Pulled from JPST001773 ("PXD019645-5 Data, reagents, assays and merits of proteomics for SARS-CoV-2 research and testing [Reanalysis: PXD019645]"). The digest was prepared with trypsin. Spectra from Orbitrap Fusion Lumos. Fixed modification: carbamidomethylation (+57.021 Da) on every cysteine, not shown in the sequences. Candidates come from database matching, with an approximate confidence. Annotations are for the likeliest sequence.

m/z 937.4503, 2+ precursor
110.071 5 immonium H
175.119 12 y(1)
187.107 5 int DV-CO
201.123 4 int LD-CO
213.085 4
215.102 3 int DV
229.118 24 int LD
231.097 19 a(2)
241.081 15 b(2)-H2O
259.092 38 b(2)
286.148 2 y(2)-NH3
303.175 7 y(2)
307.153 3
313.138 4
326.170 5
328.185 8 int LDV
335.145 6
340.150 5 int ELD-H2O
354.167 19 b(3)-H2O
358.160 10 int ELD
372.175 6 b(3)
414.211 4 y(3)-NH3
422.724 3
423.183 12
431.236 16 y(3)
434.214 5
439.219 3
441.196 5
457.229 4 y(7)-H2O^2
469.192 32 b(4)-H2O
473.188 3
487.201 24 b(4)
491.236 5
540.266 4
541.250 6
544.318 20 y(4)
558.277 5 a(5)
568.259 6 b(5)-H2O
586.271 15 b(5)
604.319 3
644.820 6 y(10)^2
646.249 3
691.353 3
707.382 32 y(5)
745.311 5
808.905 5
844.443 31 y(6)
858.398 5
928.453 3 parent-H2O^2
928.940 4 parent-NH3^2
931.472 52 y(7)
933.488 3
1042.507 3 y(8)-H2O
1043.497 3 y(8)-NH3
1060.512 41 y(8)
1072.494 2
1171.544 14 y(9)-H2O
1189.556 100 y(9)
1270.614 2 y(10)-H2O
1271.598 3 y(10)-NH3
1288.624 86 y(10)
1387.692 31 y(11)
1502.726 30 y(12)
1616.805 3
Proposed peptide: EELDVVEESHYIQQR
Reliability: 0.99
Monoisotopic mass: 1872.8854 Da | Share of listed intensity explained: 88% | Backbone bonds with an ion: 13 of 14 | Neutral mass: 1872.886 Da | Order not fixed by the main ion series: none